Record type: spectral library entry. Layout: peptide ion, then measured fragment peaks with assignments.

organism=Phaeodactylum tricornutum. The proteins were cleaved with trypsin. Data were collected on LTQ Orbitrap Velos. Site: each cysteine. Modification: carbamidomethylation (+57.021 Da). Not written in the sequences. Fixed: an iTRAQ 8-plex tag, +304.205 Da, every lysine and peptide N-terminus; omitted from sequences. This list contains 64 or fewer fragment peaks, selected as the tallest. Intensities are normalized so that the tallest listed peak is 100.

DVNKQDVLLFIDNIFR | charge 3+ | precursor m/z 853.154
110.071	10	?
139.086	6	?
141.095	6	?
141.101	6	?
143.101	6	?
145.107	11	?
147.109	7	?
149.116	8	?
157.096	6	?
161.110	10	?
162.094	6	?
175.119	25	y1
201.184	28	?
203.184	11	?
205.189	10	?
219.194	29	?
221.194	11	?
223.201	12	?
288.203	10	?
305.210	11	intact tag
420.237	51	b1
450.263	6	?
451.311	13	?
519.306	10	b2
533.327	15	b4++
549.314	49	y4
561.372	6	?
597.340	11	?
633.345	11	b3
654.367	12	?
654.869	100	b6++
664.345	15	y5
703.902	6	?
704.404	50	b7++
760.945	53	b8++
777.426	16	y6
778.418	8	?
817.487	29	b9++
835.492	7	?
847.148	7	precursor-H2O+++
847.480	21	precursor-NH3+++
891.017	10	b10++
924.491	43	y7
963.058	7	y13++
1004.526	7	?
1005.063	12	b12++
1020.083	8	y14++
1037.577	42	y8
1062.095	8	b13++
1069.611	23	y15++
1118.616	16	?
1127.129	86	?
1128.117	17	?
1150.659	38	y9
1161.625	8	?
1168.128	7	?
1170.138	31	?
1199.176	7	?
1205.185	12	?
1206.671	15	?
1249.731	37	y10
1364.752	13	y11
1365.762	14	y11 M+1
1492.809	9	y12
Est. probability: 0.99